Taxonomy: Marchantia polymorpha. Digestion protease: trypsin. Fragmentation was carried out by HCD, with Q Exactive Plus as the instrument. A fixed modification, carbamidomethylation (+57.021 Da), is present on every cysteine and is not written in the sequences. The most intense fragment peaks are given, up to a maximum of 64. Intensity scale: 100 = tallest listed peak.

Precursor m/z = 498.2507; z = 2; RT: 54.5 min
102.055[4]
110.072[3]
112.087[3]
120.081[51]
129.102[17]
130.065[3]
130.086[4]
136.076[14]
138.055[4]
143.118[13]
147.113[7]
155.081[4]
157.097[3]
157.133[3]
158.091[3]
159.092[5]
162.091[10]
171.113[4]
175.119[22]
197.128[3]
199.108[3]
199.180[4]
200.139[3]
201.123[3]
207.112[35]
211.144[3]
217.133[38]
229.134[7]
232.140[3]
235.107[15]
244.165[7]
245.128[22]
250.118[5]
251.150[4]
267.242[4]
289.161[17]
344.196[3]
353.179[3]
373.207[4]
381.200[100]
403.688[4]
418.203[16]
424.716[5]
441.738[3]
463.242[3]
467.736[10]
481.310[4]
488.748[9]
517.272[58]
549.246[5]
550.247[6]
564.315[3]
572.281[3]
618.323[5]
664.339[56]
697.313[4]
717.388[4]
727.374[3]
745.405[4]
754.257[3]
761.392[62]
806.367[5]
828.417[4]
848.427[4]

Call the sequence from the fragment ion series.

Converting the precursor at m/z 498.2507 (2+) to neutral mass gives 994.487 Da.

The y series goes from the C-terminus, and its starting value is water plus a proton (19.018):
y1 175.119: +156.101 = R
y2 289.161: +114.042 = N
y3 418.203: +129.042 = E
y4 517.272: +99.069 = V
y5 664.339: +147.067 = F
y6 761.392: +97.053 = P
y7 848.427: +87.035 = S
End of the y ladder to MH+: 147.07 = F

Matched to FSPFVENR, 994.487 Da calc.

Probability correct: 99%
Matched peaks:
102.055	imm E
112.087	imm R-NH3
120.081	imm F
158.091	y1-NH3+
175.119	y1+
207.112	a2+
217.133	int. PF-CO
235.107	b2+
245.128	int. PF
289.161	y2+
344.196	int. PFV
381.200	y6++
418.203	y3+
424.716	y7++
517.272	y4+
664.339	y5+
761.392	y6+
848.427	y7+